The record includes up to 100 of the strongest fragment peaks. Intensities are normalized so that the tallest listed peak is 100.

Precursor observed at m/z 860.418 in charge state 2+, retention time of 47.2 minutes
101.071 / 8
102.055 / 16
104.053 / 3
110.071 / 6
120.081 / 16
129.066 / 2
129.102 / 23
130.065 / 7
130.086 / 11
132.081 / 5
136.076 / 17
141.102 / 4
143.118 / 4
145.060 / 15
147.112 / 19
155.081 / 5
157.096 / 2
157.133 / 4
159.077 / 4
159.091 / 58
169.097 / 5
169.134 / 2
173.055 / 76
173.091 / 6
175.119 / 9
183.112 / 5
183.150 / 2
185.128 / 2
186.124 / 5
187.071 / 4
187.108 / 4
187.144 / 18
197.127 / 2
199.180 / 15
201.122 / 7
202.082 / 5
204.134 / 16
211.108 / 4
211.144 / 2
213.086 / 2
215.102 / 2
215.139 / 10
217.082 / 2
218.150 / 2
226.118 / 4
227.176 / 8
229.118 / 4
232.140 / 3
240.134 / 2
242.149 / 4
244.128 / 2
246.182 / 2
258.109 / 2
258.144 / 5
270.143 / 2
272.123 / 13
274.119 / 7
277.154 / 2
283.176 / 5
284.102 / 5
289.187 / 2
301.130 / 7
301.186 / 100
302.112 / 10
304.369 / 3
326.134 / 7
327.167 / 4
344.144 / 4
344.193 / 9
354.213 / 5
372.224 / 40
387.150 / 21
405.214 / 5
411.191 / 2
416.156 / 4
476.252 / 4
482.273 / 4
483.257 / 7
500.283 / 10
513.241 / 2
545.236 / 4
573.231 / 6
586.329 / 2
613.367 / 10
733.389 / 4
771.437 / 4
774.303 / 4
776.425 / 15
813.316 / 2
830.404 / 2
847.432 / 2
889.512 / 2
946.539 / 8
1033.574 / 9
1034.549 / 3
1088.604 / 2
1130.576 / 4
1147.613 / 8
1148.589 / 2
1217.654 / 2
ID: (carb)-EVDWNSGIYLQAPGK
Certainty: 90%
Modifications: carbamylation on the N-terminus; Matched intensity: 73%; Protein: Peridinin-chlorophyll a-binding protein (PCP, A0A2U8YM09); Measured neutral mass: 1718.821 Da; Stretches of unproven order: none
Identified fragments: imm. Q 101.071, imm. E 102.055, y1-18 129.102, y1-17 130.086, imm. Y 136.076, int(AP-28) 141.102, a1 145.060, y1 147.112, int(PG) 155.081, imm. W 159.091, int(AP) 169.097, b1 173.055, y2-18 186.124, y2-17 187.108, int(NS) 202.082, y2 204.134, int(VD) 215.102, int(APG) 226.118, int(SGI-18) 240.134, int(LQ) 242.149, a2 244.128, int(SGI) 258.144, b2 272.123, int(DW-28) 274.119, int(IY) 277.154, y3-18 283.176, int(WN) 301.130, y3 301.186, int(DW) 302.112, y4-18 354.213, y4 372.224, b3 387.150, int(YLQ) 405.214, int(DWN) 416.156, int(YLQA) 476.252, y5-17 483.257, y5 500.283, a4 545.236, b4 573.231, y6 613.367, b6 774.303, y7 776.425, b7-18 813.316, y8 889.512, y9 946.539, y10 1033.574, y11-17 1130.576, y11 1147.613

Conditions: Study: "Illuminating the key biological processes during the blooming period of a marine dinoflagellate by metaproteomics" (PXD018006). The sample was obtained from Prorocentrum donghaiense. The sample: material: cells (field phytoplankton); setting: coastal sea, dinoflagellate bloom area; extract: tryptic peptides, high-pH reversed-phase fraction. Proteins were cut into peptides with trypsin. Instrument: Q Exactive HF, HCD.